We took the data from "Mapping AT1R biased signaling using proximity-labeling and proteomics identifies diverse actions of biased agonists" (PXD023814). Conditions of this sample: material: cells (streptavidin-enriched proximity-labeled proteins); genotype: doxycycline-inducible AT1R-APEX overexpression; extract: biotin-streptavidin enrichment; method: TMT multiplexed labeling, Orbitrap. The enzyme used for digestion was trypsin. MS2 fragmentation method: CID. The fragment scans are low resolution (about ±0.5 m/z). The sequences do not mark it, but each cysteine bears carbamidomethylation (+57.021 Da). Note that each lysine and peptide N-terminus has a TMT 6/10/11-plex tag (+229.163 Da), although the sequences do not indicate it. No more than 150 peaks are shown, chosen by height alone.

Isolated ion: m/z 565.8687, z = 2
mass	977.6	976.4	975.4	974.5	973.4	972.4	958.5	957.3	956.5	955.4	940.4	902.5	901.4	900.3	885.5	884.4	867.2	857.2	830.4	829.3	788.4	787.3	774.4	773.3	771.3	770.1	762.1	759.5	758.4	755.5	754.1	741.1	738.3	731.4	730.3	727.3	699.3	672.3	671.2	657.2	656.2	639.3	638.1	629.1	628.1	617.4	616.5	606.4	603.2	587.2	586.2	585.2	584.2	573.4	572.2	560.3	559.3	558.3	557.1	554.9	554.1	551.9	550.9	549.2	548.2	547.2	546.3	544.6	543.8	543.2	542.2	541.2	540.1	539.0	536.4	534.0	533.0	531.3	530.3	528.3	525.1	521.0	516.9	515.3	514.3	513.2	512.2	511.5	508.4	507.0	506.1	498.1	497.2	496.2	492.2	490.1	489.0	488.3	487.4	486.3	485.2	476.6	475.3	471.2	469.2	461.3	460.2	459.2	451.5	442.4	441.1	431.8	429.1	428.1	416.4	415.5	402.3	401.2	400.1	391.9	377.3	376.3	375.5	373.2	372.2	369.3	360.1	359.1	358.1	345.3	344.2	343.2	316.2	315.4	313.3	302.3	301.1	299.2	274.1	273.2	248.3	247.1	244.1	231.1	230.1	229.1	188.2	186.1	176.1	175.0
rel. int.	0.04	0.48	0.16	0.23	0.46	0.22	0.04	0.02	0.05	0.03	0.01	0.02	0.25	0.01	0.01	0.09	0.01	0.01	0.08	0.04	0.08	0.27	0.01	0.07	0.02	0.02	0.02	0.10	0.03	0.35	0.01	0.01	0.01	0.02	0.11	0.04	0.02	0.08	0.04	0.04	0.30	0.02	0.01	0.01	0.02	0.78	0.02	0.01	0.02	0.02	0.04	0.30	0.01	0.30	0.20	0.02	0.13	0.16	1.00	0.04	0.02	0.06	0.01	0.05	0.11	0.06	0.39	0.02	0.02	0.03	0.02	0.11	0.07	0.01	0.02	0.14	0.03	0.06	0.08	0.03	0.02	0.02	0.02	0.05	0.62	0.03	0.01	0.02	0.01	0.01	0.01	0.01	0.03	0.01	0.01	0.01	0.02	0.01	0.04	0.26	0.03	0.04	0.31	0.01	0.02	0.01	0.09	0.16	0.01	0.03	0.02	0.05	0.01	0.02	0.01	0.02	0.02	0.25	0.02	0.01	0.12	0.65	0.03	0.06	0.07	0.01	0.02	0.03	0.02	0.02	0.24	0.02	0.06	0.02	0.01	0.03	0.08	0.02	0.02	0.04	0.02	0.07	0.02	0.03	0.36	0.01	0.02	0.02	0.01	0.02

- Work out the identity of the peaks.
  376.3 = y1 +K; 475.3 = y2 +V; 546.3 = y3 +A; 617.4 = y4 +A; 344.2 = b1 +N; 401.2 = b2 +G; 514.3 = b3 +I; 585.2 = b4 +A; 656.2 = b5 +A; 755.5 = b6 +V; 497.2 = b3-17; 316.2 = a1; 486.3 = a3; 557.1 = parent-18(2+); 377.3 = y1+i; 402.3 = b2+i; 498.1 = b3-17+i; 515.3 = b3+i; 547.2 = y3+i; 586.2 = b4+i; 657.2 = b5+i

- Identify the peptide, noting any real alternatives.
  NGIAAVK (confidence 99%)

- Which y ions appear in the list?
  y1, y2, y3 and y4.